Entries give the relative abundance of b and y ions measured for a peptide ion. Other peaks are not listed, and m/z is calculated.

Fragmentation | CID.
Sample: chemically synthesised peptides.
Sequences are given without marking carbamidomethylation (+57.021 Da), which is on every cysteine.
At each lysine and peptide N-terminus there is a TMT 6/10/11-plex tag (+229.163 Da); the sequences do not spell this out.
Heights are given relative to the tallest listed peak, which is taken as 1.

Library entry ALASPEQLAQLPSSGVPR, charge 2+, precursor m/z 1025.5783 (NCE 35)
301.207 0.11 b1
414.291 0.35 b2
428.262 0.06 y4
485.328 0.46 b3
515.294 0.03 y5
572.361 0.55 b4
602.326 0.04 y6
626.854 0.01 y12²⁺
669.413 0.02 b5
699.378 0.88 y7
739.902 0.01 y14²⁺
783.418 0.01 y15²⁺
798.456 0.19 b6
812.462 0.31 y8
926.514 0.22 b7
940.521 0.16 y9
1011.558 0.26 y10
1039.599 0.15 b8
1110.636 0.18 b9
1124.642 0.16 y11
1238.694 0.36 b10
1252.701 0.18 y12
1351.778 0.48 b11
1381.743 0.05 y13
1448.831 0.01 b12
1478.796 1.00 y14
1535.863 0.04 b13
1565.828 0.48 y15
1622.895 0.01 b14
1636.865 0.29 y16
1679.917 0.02 b15
1749.949 0.16 y17
1778.985 0.09 b16
1876.038 0.03 b17

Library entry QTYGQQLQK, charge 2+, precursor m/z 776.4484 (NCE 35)
358.229 0.53 b1
376.276 0.54 y1
459.276 0.34 b2
504.334 0.43 y2
547.314 0.02 y7²⁺
597.838 0.03 y8²⁺
617.418 0.51 y3
622.340 0.37 b3
679.361 0.24 b4
745.477 0.58 y4
807.420 0.40 b5
873.536 0.16 y5
930.557 0.84 y6
935.478 0.49 b6
1048.562 0.45 b7
1093.620 0.54 y7
1176.621 0.56 b8
1194.668 1.00 y8

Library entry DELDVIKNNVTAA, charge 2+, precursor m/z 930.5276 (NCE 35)
345.197 0.13 b1
473.780 0.01 y7²⁺
474.240 0.16 b2
475.251 0.06 y5
587.324 0.09 b3
589.294 0.02 y6
636.384 0.18 b7²⁺
637.369 0.07 y10²⁺
693.406 0.18 b8²⁺
702.351 0.68 b4
750.427 0.85 b9²⁺
799.961 1.00 b10²⁺
801.419 0.87 b5
914.503 0.12 b6
946.552 0.12 y7
1059.636 0.10 y8
1158.704 0.20 y9
1271.761 0.03 b7
1273.731 0.07 y10
1386.815 0.04 y11
1499.847 0.04 b9
1515.858 0.02 y12

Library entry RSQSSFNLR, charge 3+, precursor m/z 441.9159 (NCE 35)
175.119 0.22 y1
193.639 0.05 b1²⁺
201.627 0.01 y3²⁺
237.155 0.04 b2²⁺
275.161 0.02 y4²⁺
288.203 0.08 y2
301.185 0.05 b3²⁺
318.677 0.04 y5²⁺
344.701 0.12 b4²⁺
362.193 0.03 y6²⁺
386.271 0.03 b1
388.217 0.12 b5²⁺
402.246 0.24 y3
426.222 0.06 y7²⁺
461.751 0.23 b6²⁺
469.738 0.01 y8²⁺
473.303 0.11 b2
518.772 1.00 b7²⁺
549.314 0.32 y4
575.314 0.27 b8²⁺
601.362 0.01 b3
636.346 0.25 y5
688.394 0.02 b4
723.378 0.15 y6
851.437 0.03 y7
922.494 0.01 b6
938.469 0.02 y8
1036.537 0.05 b7

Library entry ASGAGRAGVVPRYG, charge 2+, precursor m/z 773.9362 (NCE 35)
301.207 0.10 b1
388.239 0.05 b2
395.204 0.02 y3
400.732 0.01 b7²⁺
445.261 0.08 b3
478.777 0.08 b9²⁺
487.780 0.05 y9²⁺
492.257 0.30 y4
516.298 0.09 b4
528.312 0.21 b10²⁺
551.809 0.02 y11²⁺
573.319 0.06 b5
576.838 0.05 b11²⁺
580.320 0.13 y12²⁺
591.325 0.09 y5
623.836 0.10 y13²⁺
654.889 1.00 b12²⁺
690.393 0.03 y6
729.421 0.30 b6
736.420 0.13 b13²⁺
747.415 0.24 y7
800.458 0.03 b7
818.452 0.35 y8
857.479 0.02 b8
956.547 0.09 b9
974.553 0.03 y9
1055.616 0.54 b10
1102.612 0.02 y11
1152.669 0.03 b11
1159.633 0.02 y12
1246.665 0.04 y13